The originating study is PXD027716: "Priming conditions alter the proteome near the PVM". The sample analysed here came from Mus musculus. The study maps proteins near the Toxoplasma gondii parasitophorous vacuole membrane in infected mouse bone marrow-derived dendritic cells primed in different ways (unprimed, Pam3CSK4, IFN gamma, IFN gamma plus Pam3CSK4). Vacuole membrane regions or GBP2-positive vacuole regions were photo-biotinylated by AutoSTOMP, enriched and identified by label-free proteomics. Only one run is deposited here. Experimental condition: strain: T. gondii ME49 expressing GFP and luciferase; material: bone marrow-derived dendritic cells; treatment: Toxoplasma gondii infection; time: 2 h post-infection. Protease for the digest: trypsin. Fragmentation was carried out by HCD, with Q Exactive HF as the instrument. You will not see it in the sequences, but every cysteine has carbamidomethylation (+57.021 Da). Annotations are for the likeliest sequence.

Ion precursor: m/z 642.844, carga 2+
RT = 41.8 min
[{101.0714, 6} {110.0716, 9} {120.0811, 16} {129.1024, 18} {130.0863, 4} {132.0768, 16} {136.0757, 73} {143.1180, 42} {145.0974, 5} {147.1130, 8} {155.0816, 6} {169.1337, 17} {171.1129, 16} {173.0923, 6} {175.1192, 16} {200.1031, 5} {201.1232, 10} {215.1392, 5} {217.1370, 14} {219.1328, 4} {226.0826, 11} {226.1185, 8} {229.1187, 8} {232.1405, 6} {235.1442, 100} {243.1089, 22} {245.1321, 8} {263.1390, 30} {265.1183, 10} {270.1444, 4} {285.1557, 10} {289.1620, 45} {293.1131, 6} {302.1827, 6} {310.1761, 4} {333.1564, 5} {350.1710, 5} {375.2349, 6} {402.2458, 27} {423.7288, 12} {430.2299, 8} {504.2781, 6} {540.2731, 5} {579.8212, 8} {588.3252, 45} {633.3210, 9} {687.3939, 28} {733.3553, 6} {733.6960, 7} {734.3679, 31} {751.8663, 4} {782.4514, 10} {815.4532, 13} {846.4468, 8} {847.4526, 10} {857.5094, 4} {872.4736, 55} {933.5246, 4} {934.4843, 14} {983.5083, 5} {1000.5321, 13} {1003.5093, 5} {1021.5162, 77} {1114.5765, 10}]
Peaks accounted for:
Imm-Q: 101.0714
a2: 143.1180
b2: 171.1129
y1: 175.1192
y2: 232.1405
b3: 285.1557
y3: 289.1620
y4: 402.2458
y5: 588.3252
y6: 687.3939
y7: 815.4532
y8: 872.4736
y9-NH3: 983.5083
y9: 1000.5321
y10: 1114.5765
Candidates, best first:
* GINQGQVWIGGR - 99%
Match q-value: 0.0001
Protein: Bone marrow proteoglycan (Prg2, Q61878)
Residues: 152-163
Protein's organism: Mus musculus
Precursor neutral mass: 1283.673 Da
Probably mixed in: YVSSLTEEISR, 2+, precursor 642.33. Ions: b2 263.1390, b3 350.1710, y3 375.2349, y4 504.2781, y5 633.3210, y6 734.3679, y7 847.4526, y8 934.4843, y9 1021.5162